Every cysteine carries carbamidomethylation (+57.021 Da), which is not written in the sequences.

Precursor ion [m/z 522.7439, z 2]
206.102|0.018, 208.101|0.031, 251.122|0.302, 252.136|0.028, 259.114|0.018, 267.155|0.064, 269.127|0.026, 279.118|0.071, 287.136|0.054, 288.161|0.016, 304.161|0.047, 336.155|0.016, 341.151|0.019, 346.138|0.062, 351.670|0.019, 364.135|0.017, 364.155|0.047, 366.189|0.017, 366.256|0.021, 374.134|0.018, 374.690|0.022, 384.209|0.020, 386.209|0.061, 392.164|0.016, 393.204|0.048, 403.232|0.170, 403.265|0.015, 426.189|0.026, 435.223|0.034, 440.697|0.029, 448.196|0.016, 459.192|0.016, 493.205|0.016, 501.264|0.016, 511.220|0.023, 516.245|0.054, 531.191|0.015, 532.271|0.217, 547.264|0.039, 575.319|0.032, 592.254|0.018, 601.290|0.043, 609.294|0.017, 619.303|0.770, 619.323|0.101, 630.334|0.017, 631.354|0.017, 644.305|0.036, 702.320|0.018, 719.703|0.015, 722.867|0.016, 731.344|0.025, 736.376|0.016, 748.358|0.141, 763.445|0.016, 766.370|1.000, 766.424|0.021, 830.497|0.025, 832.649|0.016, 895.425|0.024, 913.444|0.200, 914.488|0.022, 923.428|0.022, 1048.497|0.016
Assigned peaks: 304.161 (y2) | 403.232 (y3) | 532.271 (y4) | 619.303 (y5) | 766.370 (y6) | 913.444 (y7) | 279.118 (b2) | 426.189 (b3) | 287.136 (y2-NH3) | 386.209 (y3-NH3) | 601.290 (y5-H2O) | 748.358 (y6-H2O) | 374.690 (y6-H2O^2) | 895.425 (y7-H2O) | 251.122 (a2) | 511.220 (internal-FFSE)
Assignment: MFFSEVER
Estimated confidence: very high
Mods: none | Theoretical neutral mass: 1043.4746 Da | Error: -1.3 ppm | Share of listed intensity explained: 72% | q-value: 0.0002 | Neutral mass: 1043.473 Da | Order taken from the database: E7-R8

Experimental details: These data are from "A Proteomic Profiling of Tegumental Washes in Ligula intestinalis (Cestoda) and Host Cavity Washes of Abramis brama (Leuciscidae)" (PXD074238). Recorded for this sample: extract: PBS wash with protease inhibitors. Digestion protease: trypsin. Instrument for these spectra: timsTOF Pro.